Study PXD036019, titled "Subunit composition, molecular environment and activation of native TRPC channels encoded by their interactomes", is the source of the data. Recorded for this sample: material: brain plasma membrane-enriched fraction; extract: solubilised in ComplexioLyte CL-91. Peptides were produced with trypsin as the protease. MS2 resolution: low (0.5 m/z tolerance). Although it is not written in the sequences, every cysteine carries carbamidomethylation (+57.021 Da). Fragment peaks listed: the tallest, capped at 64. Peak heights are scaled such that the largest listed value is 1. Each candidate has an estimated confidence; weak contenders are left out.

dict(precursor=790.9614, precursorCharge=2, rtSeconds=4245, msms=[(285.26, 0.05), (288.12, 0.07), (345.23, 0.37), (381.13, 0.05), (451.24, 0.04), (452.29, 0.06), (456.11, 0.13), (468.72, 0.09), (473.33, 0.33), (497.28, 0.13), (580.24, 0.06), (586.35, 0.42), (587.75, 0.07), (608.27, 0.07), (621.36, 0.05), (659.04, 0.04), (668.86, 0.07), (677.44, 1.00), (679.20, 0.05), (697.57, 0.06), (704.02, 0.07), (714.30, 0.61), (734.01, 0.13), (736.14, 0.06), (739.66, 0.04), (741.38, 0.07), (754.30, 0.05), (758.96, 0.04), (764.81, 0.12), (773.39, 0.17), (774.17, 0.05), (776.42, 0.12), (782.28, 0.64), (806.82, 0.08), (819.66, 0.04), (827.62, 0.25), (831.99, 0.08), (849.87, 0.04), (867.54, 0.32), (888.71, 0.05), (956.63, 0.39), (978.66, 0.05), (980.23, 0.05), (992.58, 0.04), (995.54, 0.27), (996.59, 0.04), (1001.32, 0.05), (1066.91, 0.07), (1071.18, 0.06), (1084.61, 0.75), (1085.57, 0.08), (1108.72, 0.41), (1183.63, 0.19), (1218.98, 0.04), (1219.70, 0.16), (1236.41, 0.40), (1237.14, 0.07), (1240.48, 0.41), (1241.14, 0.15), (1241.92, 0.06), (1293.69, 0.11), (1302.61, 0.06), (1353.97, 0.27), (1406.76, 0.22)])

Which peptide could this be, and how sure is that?
1. VQLGVQELQLQGLR (confident)

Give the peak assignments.
288.12 y2; 345.23 y3; 381.13 b4-NH3; 456.11 y4-NH3; 473.33 y4; 497.28 b5; 586.35 y5; 608.27 b6-NH3; 677.44 y12++; 714.30 y6; 741.38 y13++; 754.30 b7; 782.28 parent-H2O++; 827.62 y7; 867.54 b8; 956.63 y8; 978.66 b9-NH3; 995.54 b9; 996.59 b9 isotope; 1084.61 y9; 1085.57 y9 isotope; 1108.72 b10; 1183.63 y10; 1219.70 b11-NH3; 1240.48 y11; 1293.69 b12; 1353.97 y12; 1406.76 b13

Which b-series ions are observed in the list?
b5, b7, b8, b9, b10, b12 and b13.

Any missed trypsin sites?
No.

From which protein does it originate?
Kinesin-like protein (Kifc2, A0A0G2K857, Rattus norvegicus), residues 310 to 323.